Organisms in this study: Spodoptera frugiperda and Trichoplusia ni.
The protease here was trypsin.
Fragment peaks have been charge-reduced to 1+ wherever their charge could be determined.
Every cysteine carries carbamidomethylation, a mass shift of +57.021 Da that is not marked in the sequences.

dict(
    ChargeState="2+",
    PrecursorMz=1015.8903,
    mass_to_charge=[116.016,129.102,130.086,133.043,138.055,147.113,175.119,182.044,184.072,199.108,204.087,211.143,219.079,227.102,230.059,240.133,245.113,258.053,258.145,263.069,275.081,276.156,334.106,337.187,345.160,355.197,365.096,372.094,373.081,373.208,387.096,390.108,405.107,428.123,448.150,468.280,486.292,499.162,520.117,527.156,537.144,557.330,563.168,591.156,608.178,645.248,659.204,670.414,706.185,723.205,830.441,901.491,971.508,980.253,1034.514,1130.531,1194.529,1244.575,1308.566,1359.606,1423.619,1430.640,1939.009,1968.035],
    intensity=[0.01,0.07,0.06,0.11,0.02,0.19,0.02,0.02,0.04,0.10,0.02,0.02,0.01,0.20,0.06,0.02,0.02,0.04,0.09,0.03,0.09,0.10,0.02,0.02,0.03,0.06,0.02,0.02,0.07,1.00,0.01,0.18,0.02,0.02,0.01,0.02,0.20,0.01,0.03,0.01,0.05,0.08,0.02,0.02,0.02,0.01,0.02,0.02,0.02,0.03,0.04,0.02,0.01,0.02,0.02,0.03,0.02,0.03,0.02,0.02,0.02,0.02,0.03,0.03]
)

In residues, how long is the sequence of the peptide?
Residue count: 17.

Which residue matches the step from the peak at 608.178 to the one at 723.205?
Taking the difference yields 115.027, in agreement with aspartate (D), residue mass 115.027.

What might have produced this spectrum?
CNDM[+15.9949]ADNCGM[+15.9949]CLALPEK (99%)

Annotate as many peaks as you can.
y3 373.208, PE internal 227.102, y4 486.292, y1 147.113, b3 390.108, a1 133.043, y2 276.156, PE-CO internal 199.108, b2 275.081, y2-H2O 258.145, y5 557.330, y1-H2O 129.102, b3-NH3 373.081, y1-NH3 130.086, y3-H2O 355.197, b4 537.144, y7 830.441, b2-NH3 258.053, b4-NH3 520.117, y11-CH4SO 1244.575, DM[+15.9949] internal 263.069, y10-CH4SO 1130.531, b6 723.205, CLA internal 345.160, y9 1034.514, y6 670.414, y12-CH4SO 1359.606, DM[+15.9949]A internal 334.106, b8-NH3 980.253, b5 608.178, b5-NH3 591.156, y11 1308.566, b3-H2O 372.094, b6-NH3 706.185, y4-H2O 468.280, b6-CH4SO 659.204, y10 1194.529, y13-CH4SO 1430.640, LP internal 211.143, y12 1423.619, CGM[+15.9949] internal 365.096, M[+15.9949]A internal 219.079, NDM[+15.9949]A internal 448.150

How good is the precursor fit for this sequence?
The theoretical m/z is 1015.8909, which gives an error of -0.6 ppm.

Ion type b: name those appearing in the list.
b2, b3, b4, b5 and b6.

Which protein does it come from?
SFRICE_024302 (SFRICE_024302, A0A2H1WP45, Spodoptera frugiperda), residues 862 to 878; it is shared, with other genes numbering 2.

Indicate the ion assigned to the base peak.
Peak at m/z 373.208, assigned y3: the last 3 residues (PEK), charge 1+.